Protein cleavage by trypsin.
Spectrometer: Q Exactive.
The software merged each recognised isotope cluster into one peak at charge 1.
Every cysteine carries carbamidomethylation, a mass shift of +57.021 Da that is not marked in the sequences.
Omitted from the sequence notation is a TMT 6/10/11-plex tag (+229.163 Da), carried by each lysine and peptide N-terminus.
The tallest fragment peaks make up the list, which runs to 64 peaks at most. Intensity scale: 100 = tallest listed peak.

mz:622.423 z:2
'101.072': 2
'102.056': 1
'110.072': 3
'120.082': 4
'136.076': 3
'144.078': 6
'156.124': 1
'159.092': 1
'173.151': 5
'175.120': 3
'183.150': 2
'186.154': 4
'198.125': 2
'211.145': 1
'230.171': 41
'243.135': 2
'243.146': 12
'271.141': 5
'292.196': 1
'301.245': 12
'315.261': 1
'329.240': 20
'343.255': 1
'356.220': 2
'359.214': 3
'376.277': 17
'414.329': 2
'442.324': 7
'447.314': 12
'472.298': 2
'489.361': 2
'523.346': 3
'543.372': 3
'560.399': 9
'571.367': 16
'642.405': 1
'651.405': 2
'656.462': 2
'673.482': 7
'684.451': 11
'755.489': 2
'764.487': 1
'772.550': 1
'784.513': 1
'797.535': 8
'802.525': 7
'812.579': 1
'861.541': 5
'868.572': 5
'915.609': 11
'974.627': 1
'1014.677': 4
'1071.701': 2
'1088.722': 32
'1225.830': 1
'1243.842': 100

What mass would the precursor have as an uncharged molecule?
1242.831 Da; that is (m/z − 1.00728) times 2.

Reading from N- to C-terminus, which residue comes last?
Lysine [K].

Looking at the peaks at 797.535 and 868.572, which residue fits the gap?
The two peaks differ by 71.037; this matches alanine (A), residue mass 71.037.

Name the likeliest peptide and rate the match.
VIELLAK, 0.99

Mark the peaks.
mz,ion
1243.842,precursor
230.171,cleaved tag
329.240,b1
376.277,y1
571.367,b3
301.245,a1
447.314,y2
684.451,b4
915.609,y6
560.399,y3
797.535,b5
442.324,b2
802.525,y5
673.482,y4
868.572,b6
543.372,a3
414.329,a2
656.462,y4-17
356.220,IEL internal
784.513,y5-18
102.056,imm. E

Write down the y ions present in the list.
y1, y2, y3, y4, y5 and y6.

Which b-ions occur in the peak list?
b1, b2, b3, b4, b5 and b6.